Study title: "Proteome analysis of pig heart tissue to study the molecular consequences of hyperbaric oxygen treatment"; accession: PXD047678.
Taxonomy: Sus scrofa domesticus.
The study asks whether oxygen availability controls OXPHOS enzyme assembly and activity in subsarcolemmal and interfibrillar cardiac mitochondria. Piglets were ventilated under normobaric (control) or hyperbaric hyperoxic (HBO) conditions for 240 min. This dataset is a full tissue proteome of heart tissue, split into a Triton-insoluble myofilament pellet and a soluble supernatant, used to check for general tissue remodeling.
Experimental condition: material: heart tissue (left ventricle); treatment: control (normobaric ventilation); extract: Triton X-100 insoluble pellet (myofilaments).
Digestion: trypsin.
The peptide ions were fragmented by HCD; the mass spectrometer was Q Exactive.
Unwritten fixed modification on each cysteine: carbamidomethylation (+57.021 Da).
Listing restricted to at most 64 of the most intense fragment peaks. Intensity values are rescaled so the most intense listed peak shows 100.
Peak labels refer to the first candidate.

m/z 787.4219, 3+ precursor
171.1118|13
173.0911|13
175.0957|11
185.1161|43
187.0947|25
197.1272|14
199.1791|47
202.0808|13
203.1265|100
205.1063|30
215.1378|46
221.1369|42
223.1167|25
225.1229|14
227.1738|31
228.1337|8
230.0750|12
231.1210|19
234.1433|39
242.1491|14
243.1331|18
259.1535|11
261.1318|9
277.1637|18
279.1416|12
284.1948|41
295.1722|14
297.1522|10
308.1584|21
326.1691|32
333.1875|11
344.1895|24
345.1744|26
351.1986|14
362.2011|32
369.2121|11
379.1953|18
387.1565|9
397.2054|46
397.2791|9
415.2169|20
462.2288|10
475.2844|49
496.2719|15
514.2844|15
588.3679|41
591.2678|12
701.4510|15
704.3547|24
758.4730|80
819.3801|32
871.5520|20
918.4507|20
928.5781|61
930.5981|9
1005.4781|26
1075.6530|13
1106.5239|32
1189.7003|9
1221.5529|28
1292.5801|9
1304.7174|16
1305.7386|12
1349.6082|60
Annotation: 234.1433 is y2, 362.2011 is y3, 475.2844 is y4, 588.3679 is y5, 701.4510 is y6, 758.4730 is y7, 871.5520 is y8, 928.5781 is y9, 1075.6530 is y10, 1304.7174 is y12, 243.1331 is b2, 415.2169 is b4, 514.2844 is b5, 344.1895 is y3-H2O, 345.1744 is y3-NH3, 173.0911 is y3-NH3++, 225.1229 is b2-H2O, 326.1691 is b3-H2O, 397.2054 is b4-H2O, 496.2719 is b5-H2O, 215.1378 is a2, 171.1118 is internal AV, 199.1791 is internal LL-CO, 202.0808 is internal SN, 227.1738 is internal LL, 228.1337 is internal AGV, 230.0750 is internal DN, 242.1491 is internal LQ, 284.1948 is internal LGL, 397.2791 is internal LGLL
Plausible peptides:
- ELTAVSNNAGVDNFGLGLLLQSK, near certain, 99%
Elemental formula: C103H170N28O35
Calculated monoisotopic mass: 2359.2383 Da
Bonds covered: 13 of 22
Order not fixed by the main ion series: E1-L2, T3-A4, S6-V11, D12-N13, S22-K23